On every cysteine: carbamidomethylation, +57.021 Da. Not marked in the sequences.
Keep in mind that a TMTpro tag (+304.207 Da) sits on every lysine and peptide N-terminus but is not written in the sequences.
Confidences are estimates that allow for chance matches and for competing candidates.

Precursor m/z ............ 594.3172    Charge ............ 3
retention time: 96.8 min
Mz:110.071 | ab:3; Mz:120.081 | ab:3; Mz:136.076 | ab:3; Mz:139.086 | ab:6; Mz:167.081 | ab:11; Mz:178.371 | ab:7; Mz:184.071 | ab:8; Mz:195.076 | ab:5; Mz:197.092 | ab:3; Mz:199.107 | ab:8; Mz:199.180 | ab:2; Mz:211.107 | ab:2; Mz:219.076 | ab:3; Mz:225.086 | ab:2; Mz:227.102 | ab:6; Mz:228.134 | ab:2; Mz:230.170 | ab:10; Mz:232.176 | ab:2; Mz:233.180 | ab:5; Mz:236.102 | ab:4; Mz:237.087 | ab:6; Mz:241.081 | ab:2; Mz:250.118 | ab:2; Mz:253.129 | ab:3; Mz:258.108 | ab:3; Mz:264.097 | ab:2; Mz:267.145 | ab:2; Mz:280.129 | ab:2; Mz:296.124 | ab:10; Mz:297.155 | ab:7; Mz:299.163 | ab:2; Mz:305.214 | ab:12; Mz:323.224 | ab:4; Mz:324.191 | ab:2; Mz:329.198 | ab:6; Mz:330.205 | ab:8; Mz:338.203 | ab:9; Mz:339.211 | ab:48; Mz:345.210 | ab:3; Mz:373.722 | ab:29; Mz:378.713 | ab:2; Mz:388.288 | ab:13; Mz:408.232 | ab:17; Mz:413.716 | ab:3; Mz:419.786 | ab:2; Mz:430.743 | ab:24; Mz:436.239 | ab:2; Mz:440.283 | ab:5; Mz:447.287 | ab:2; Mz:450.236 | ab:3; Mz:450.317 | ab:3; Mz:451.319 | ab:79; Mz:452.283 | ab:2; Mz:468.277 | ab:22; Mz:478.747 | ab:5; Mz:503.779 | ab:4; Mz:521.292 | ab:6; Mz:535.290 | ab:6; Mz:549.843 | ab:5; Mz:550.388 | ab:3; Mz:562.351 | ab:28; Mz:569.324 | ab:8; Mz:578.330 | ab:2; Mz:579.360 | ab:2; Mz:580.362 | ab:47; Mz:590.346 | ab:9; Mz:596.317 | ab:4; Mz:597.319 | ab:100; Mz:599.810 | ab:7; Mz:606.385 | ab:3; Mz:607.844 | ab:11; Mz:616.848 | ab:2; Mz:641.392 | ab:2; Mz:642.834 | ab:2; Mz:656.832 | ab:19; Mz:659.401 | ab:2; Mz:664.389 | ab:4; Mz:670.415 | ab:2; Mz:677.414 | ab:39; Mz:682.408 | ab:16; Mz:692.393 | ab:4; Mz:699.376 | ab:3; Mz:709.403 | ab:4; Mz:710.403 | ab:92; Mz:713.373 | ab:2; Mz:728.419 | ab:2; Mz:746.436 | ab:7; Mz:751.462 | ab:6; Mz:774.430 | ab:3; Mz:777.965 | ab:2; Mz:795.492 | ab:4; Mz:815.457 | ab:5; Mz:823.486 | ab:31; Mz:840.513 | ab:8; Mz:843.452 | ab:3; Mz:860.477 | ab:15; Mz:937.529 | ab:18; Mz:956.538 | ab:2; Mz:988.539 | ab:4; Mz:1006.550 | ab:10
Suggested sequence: YEILNS(+79.97)PEK 0.99
Mods: phosphorylation on S6 | Formula: C65[13C]14H128N13[15N]4O26P | Monoisotopic mass: 1779.9305 Da | Precursor error: -0.4 ppm | Neutral mass: 1779.930 Da
Fragment ions:
ion	m/z
y1	451.319
y2	580.362
y3	677.414
y3++	339.211
b1	468.277
b2	597.319
b3	710.403
b4	823.486
b5	937.529
y2-H2O	562.351
y3-H2O	659.401
y3-H2O++	330.205
y4-H3PO4	746.436
y4-H3PO4++	373.722
y5-H3PO4	860.477
y5-H3PO4++	430.743
b3-H2O	692.393
b6-H3PO4	1006.550
a1	440.283
a2	569.324
a3	682.408
a4	795.492
internal PE-CO	199.107
internal PE	227.102
internal LN	228.134
Imm-Y	136.076
tag ion	305.214

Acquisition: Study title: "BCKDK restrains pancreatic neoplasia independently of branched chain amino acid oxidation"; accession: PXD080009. Biological source: Mus musculus. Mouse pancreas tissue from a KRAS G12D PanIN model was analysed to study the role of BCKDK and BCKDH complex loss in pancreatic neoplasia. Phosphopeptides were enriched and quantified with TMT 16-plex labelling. Recorded for this sample: material: pancreas tissue; extract: phosphopeptide enrichment (Fe-NTA). The proteins had been digested by trypsin. Data were collected with HCD fragmentation on Orbitrap Fusion Lumos.